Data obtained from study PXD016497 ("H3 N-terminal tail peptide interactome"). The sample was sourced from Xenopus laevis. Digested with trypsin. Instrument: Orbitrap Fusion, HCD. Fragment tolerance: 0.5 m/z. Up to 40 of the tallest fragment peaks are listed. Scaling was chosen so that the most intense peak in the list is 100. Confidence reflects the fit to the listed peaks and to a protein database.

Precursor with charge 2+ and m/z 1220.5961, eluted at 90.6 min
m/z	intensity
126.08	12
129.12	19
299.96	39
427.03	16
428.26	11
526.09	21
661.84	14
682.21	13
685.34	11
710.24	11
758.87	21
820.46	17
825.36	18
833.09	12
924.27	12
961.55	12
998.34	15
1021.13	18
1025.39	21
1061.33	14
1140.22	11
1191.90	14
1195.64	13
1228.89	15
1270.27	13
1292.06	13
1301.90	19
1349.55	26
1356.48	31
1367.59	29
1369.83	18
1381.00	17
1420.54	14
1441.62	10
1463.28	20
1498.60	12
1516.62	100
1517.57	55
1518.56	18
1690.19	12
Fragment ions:
y13 1516.62
y13 iso1 1517.57
b3 299.96
y13++ 758.87
y8 1025.39
b8 825.36
y21++ 1191.90
y11++ 661.84
y5 682.21
y13-H2O 1498.60
b9 924.27
y12++ 710.24
Peptide matches:
* GEIVPAEEVPPPTVPMDYSWAR: fairly confident, 90%
Monoisotopic mass: 2439.1780 Da | Explained intensity: 42% | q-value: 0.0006 | Neutral mass: 2439.178 Da